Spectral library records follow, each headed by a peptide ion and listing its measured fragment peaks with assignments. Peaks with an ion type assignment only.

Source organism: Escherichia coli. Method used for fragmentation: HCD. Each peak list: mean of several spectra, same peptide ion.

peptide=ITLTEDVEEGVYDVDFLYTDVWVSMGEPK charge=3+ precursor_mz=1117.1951
244.165 100 y2
279.098 25 int(YD)
330.129 15 int(DVD)
355.198 40 y3-H2O
373.209 16 y3
430.229 30 y4
493.191 33 int(YDVD)
561.269 27 y5
648.302 81 y6
673.341 18 b6
747.370 45 y7
754.398 23 b7-H2O
772.407 24 b7
883.443 15 b8-H2O
901.447 18 b8
933.450 74 y8
1012.482 14 b9-H2O
1030.494 20 b9
1032.517 32 y9
1069.505 15 b10-H2O
1087.515 31 b10
1147.547 46 y10
1168.565 27 b11-H2O
1186.583 39 b11
1248.594 81 y11
1411.658 94 y12
1464.666 16 b13
1524.742 26 y13
1678.771 17 b15
1786.850 16 y15
Match probability: 99%

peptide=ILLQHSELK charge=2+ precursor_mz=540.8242
84.081 11 K-NH3 immonium
86.097 100 L/I immonium
101.072 5 Q immonium
110.072 13 H immonium
129.102 28 y1-H2O
130.087 11 y1-NH3
147.113 18 y1
199.181 47 a2
227.176 29 b2
242.150 4 int(LQ)
260.197 12 y2
427.741 10 y7(2+)
467.228 4 int(HSEL)
476.274 10 y4
484.284 12 y8(2+)
613.332 17 y5
723.380 4 y6-H2O
724.365 7 y6-NH3
741.390 10 y6
821.452 4 b7
854.474 27 y7
967.559 6 y8
Match probability: 99%